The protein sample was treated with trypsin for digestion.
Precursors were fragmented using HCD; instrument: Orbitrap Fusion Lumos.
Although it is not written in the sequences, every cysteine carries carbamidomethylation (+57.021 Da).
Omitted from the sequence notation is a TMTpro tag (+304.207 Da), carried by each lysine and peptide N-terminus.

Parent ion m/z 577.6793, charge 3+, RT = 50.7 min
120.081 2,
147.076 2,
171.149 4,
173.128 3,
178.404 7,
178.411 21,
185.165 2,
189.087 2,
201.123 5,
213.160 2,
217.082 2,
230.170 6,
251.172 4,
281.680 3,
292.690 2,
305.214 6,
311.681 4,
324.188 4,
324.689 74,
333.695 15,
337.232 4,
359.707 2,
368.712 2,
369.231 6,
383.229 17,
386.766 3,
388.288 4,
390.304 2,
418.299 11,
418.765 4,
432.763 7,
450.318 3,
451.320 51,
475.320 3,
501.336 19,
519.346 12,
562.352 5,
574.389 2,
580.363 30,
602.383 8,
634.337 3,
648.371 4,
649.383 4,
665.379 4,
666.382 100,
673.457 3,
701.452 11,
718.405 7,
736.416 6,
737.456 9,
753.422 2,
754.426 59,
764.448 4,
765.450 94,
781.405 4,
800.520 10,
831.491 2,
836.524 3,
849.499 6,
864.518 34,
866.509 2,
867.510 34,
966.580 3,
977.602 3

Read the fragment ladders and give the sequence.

Converting the precursor at m/z 577.6793 (3+) to neutral mass gives 1730.016 Da.

The y series goes from the C-terminus, and its starting value is water plus a proton (19.018):
y1 451.320: +432.302 = K(+304.21)
y2 580.363: +129.043 = E
y4 754.426: +174.063 = perhaps S + S
y5 867.510: +113.084 = L/I
y6 966.580: +99.070 = V
Between the last y ion and the whole peptide (MH+): 764.44 = residues not identified by this step

b series from the N-terminal end, starting value H+ (1.007):
b1 418.299: +417.292 = L/I with the terminal +304.21
b2 519.346: +101.047 = T
b3 666.382: +147.036 = M(+15.99)
b4 765.450: +99.068 = V
b5 864.518: +99.068 = V
b6 977.602: +113.084 = L/I

The steps fix LTM[Oxidation]VVL[gap 174.063]EK, where a mass stands for residues that they leave open. L = Leu or Ile.

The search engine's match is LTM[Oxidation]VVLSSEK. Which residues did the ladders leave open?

Gap 174.063 -> SS (174.064)
Whole peptide: calculated 1730.015 Da, measured 1730.016.

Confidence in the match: near certain
Marked peaks: 451.320 = y(1), 580.363 = y(2), 754.426 = y(4), 867.510 = y(5), 966.580 = y(6), 418.299 = b(1), 519.346 = b(2), 666.382 = b(3), 765.450 = b(4), 864.518 = b(5), 977.602 = b(6), 562.352 = y(2)-H2O, 281.680 = y(2)-H2O++, 649.383 = y(3)-H2O, 736.416 = y(4)-H2O, 368.712 = y(4)-H2O++, 849.499 = y(5)-H2O, 501.336 = b(2)-H2O, 602.383 = b(3)-CH4SO, 648.371 = b(3)-H2O, 701.452 = b(4)-CH4SO, 800.520 = b(5)-CH4SO, 390.304 = a(1), 737.456 = a(4), 836.524 = a(5), 173.128 = int. LS-CO, 185.165 = int. VL-CO, 189.087 = int. SE-CO, 201.123 = int. LS, 213.160 = int. VL, 217.082 = int. SE, 305.214 = tag ion